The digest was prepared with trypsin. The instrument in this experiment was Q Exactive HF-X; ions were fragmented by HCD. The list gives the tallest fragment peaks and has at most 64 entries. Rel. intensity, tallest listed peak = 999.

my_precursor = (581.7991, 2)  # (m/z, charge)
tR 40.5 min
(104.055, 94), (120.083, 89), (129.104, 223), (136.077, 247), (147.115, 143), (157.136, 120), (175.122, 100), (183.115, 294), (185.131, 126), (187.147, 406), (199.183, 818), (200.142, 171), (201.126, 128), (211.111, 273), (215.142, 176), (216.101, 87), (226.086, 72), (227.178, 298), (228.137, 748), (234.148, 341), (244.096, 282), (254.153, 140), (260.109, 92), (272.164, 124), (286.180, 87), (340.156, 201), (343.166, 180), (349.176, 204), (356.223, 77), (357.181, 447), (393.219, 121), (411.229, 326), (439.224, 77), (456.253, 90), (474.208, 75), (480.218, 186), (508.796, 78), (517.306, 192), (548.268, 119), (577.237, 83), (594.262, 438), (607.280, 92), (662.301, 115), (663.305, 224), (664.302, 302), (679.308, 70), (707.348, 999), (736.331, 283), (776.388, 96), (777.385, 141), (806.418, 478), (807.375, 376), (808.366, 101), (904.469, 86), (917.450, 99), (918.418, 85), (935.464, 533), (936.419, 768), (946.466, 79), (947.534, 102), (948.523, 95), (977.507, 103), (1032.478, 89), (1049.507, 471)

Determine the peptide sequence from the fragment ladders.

The precursor is at m/z 581.7991, its charge is 2+, and its neutral mass is 1161.584 Da.

Here is the y series, read from the C-terminus and starting from water plus a proton (19.018):
y1 147.115: +128.097 = K
y2 234.148: +87.033 = S
y3 349.176: +115.028 = D
y4 480.218: +131.042 = M
y5 594.262: +114.044 = N
y6 707.348: +113.086 = L/I
y7 806.418: +99.070 = V
y8 935.464: +129.046 = E
y9 1049.507: +114.043 = N
MH+ exceeds the last y ion by 113.08, corresponding to L/I

b series (read from the N-terminus; start 1.007, a proton):
b2 228.137: +227.130 = a mass that would fit A + R, or L/I + N, or Q + V
b3 357.181: +129.044 = E
b4 456.253: +99.072 = V

The matching peptide is INEVLNMDSK; 1161.570 Da is its calculated mass. Note that the steps do not separate L from I.

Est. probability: 99%
What each peak is: 707.348: y(6), 228.137: b(2), 935.464: y(8), 806.418: y(7), 1049.507: y(9), 357.181: b(3), 594.262: y(5), 234.148: y(2), 244.096: int(NE), 211.111: b(2)-NH3, 129.104: y(1)-H2O, 349.176: y(3), 340.156: b(3)-NH3, 480.218: y(4), 343.166: int(NEV), 200.142: a(2), 147.115: y(1), 917.450: y(8)-H2O, 104.055: M immonium, 456.253: b(4), 1032.478: y(9)-NH3, 216.101: int(NE-CO), 577.237: y(5)-NH3, 439.224: b(4)-NH3, 474.208: int(LNMD), 226.086: int(NE-H2O)
Likely also present: LIEAGMNVC(+57.02)R (2+), giving 175.122: y(1), 227.178: b(2), 356.223: b(3), 548.268: y(4), 679.308: y(5), 736.331: y(6), 807.375: y(7), 936.419: y(8)